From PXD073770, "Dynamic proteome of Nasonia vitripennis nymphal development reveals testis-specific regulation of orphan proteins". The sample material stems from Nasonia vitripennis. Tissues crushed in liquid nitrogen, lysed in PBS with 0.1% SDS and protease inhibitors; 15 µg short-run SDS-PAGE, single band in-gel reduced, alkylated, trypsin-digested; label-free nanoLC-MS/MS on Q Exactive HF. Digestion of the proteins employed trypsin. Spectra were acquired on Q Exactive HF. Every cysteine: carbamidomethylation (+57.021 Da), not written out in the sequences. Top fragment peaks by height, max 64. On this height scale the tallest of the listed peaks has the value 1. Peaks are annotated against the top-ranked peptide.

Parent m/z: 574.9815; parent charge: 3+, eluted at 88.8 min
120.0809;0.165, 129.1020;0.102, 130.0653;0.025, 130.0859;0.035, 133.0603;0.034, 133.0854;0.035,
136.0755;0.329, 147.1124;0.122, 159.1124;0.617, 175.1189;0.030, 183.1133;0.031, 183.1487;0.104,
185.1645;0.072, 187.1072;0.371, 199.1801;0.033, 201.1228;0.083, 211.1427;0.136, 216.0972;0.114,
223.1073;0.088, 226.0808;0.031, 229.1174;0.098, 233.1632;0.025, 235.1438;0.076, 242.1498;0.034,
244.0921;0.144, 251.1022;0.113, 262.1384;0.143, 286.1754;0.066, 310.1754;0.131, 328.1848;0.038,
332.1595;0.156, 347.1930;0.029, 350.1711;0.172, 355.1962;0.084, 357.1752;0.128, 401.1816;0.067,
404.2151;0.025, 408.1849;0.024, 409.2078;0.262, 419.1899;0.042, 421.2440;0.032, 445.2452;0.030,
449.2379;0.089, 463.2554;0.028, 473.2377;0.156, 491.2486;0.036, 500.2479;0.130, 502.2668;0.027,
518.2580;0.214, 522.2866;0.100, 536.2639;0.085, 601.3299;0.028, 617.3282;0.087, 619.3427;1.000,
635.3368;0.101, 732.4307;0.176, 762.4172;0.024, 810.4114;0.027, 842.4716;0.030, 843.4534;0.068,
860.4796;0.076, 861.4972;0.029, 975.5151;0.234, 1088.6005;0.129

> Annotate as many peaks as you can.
{"y1 +K": 147.1124, "y2 +D": 262.1384, "y3 +F": 409.2078, "y4 +L": 522.2866, "y5 +P": 619.3427, "y5++": 310.1754, "y6 +L": 732.4307, "y7 +Q": 860.4796, "y8 +D": 975.5151, "y9 +I": 1088.6005, "b2 +SV": 187.1072, "b3 +V": 286.1754, "b5 +SY": 536.2639, "b6 +V": 635.3368, "y1-H2O": 129.1020, "y1-NH3": 130.0859, "y5-H2O": 601.3299, "y7-H2O": 842.4716, "y7-NH3": 843.4534, "b4-H2O": 355.1962, "b5-H2O": 518.2580, "b6-H2O": 617.3282, "a2": 159.1124, "int(LP-CO)": 183.1487, "int(ID-CO)": 201.1228, "int(LP)": 211.1427, "int(DQ-CO)": 216.0972, "int(SY-CO)": 223.1073, "int(ID)": 229.1174, "int(QL)": 242.1498, "int(DQ)": 244.0921, "int(SY)": 251.1022, "int(VID)": 328.1848, "int(VSY-H2O)": 332.1595, "int(VSY)": 350.1711, "int(IDQ)": 357.1752, "int(VVSY)": 449.2379, "int(SYVI)": 463.2554, "int(PLFD)": 473.2377, "int(YVID)": 491.2486, "imm. F": 120.0809, "imm. Y": 136.0755}

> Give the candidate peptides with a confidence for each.
#1 SVVSYVIDQLPLFDK: 99%